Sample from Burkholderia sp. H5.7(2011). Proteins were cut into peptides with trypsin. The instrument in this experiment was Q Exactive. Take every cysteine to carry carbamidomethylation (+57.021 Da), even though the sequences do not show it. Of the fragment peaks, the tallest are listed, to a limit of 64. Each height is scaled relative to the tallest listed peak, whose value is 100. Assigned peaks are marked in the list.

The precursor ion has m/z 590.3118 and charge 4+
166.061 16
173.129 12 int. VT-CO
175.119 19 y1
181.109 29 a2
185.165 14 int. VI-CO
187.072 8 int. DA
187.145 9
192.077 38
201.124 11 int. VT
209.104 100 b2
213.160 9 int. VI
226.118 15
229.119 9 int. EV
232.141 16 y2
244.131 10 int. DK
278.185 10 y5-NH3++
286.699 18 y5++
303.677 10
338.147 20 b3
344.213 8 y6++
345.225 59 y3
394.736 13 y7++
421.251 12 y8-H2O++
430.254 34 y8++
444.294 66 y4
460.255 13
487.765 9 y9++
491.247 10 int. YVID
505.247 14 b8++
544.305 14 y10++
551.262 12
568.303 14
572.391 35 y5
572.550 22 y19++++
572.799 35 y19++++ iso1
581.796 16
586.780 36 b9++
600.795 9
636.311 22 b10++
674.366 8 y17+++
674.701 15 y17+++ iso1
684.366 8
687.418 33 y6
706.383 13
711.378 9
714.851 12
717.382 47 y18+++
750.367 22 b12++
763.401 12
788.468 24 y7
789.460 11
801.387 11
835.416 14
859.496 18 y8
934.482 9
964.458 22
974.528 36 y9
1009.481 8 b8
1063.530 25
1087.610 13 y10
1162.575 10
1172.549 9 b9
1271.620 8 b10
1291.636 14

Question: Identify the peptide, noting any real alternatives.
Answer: {"AHEVTREWYVIDATDKVLGR": 0.99}